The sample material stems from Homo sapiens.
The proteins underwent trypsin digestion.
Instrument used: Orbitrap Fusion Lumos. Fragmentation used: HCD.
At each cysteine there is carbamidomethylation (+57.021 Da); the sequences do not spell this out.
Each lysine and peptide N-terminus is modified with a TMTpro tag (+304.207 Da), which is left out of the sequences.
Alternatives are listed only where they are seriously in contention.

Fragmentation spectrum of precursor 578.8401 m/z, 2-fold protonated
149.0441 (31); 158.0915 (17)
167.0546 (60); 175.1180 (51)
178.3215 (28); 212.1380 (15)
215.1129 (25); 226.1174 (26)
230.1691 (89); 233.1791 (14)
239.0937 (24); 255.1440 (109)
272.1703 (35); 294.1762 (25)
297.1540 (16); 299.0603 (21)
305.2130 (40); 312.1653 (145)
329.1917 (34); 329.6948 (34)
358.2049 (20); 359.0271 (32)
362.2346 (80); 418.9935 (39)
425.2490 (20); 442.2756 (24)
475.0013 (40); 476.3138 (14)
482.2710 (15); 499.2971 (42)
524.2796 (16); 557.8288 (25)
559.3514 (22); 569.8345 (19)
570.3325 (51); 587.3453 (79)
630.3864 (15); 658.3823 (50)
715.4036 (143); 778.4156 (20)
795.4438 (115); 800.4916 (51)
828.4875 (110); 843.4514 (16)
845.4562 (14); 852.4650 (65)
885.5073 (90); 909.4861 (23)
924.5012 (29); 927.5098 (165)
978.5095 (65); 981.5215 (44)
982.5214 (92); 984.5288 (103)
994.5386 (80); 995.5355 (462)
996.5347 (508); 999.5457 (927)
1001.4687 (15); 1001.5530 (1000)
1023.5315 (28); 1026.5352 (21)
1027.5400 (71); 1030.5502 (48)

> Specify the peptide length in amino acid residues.
Number of residues: 9.

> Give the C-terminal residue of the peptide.
Arginine (R).

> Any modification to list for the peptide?
Negative.

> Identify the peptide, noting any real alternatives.
1. GPQAGLGPR (0.99)

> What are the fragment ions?
158.0915 = y1-NH3 | 175.1180 = y1 | 255.1440 = y2-NH3 | 272.1703 = y2 | 297.1540 = PQA internal | 305.2130 = tag ion | 312.1653 = y3-NH3 | 329.1917 = y3 | 362.2346 = b1 | 425.2490 = y4-NH3 | 442.2756 = y4 | 482.2710 = y5-NH3 | 499.2971 = y5 | 524.2796 = PQAGLG internal | 559.3514 = a3 | 569.8345 = precursor-H2O++ | 570.3325 = y6 | 587.3453 = b3 | 630.3864 = a4 | 658.3823 = b4 | 715.4036 = b5 | 778.4156 = y8-NH3 | 795.4438 = y8 | 800.4916 = a6 | 828.4875 = b6 | 885.5073 = b7

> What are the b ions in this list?
b1, b3, b4, b5, b6 and b7.

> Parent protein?
Isoform 7 of Eukaryotic translation initiation factor 4 gamma 1 (EIF4G1, Q04637-7), residues 499 to 507.

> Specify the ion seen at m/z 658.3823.
m/z 658.3823 represents b4, namely the first 4 residues (GPQA), charge 1+.

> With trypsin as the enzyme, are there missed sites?
No site was missed.